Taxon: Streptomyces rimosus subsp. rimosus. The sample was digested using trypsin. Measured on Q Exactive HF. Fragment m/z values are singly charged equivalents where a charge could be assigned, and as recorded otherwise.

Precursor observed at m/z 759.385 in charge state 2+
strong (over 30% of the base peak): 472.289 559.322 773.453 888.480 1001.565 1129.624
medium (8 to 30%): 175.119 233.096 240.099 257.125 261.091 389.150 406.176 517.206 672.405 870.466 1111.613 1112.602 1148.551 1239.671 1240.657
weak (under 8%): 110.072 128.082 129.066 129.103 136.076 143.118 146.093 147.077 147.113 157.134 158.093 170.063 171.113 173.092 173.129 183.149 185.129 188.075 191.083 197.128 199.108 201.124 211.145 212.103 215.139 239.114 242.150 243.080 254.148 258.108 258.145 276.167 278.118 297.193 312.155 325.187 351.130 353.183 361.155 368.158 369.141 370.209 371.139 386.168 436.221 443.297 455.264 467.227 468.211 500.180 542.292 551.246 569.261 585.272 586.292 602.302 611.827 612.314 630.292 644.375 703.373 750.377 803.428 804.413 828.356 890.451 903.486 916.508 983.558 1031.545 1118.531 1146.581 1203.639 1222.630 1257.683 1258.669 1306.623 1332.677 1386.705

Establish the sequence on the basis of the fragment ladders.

A neutral mass of 1516.755 Da follows from the precursor at m/z 759.385 with charge 2+.

Take water plus a proton (19.018) as the start and read the y series from the C-terminus:
y1 175.119: +156.101 = R
y2 276.167: +101.048 = T
y4 472.289: +196.122 = maybe P + V; order not shown
y5 559.322: +87.033 = S
y6 672.405: +113.083 = L/I
y7 773.453: +101.048 = T
y8 888.480: +115.027 = D
y9 1001.565: +113.085 = L/I
y10 1129.624: +128.059 = Q
y11 1257.683: +128.059 = Q
Last y ion to whole peptide (MH+): 260.08 = maybe E + M; order not shown

b ions: N-terminus first, starting mass one proton (1.007):
b2 261.091: +260.084 = maybe E + M; order not shown
b3 389.150: +128.059 = Q
b4 517.206: +128.056 = Q
b5 630.292: +113.086 = L/I

Combined: <gap 260.084>QQLDTLS<gap 196.122>TR. These steps give only the mass of each gap. L is written for L/I.

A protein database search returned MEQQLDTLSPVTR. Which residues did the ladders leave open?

- ME: calculated 260.083, observed 260.084
- PV: calculated 196.121, observed 196.122
Total: 1516.756 Da calculated, 1516.755 Da from the precursor.

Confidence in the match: firm, 99%
Matched peaks: y8 = 888.48 | y9 = 1001.57 | y5 = 559.32 | y7 = 773.45 | y4 = 472.29 | y10 = 1129.62 | y11-H2O = 1239.67 | y6 = 672.41 | b3 = 389.15 | b2 = 261.09 | internal-EQ-H2O = 240.10 | y10-NH3 = 1112.60 | a2 = 233.10 | internal-QQ = 257.13 | y1 = 175.12 | b4 = 517.21 | y11-NH3 = 1240.66 | y10-H2O = 1111.61 | y8-H2O = 870.47 | y11 = 1257.68 | internal-EQQ-H2O = 368.16 | internal-EQ = 258.11 | y2 = 276.17 | y4-NH3 = 455.26 | b5 = 630.29 | y9-H2O = 983.56 | internal-EQQ = 386.17 | internal-LS = 201.12 | internal-LS-CO = 173.13 | internal-QQL = 370.21 | b4-NH3 = 500.18 | internal-PV = 197.13 | a5 = 602.30 | internal-TL = 215.14 | b3-H2O = 371.14 | y5-NH3 = 542.29 | p-H2O^2 = 750.38 | b7-H2O = 828.36 | a3 = 361.16 | y1-NH3 = 158.09 | internal-QL = 242.15 | b2-H2O = 243.08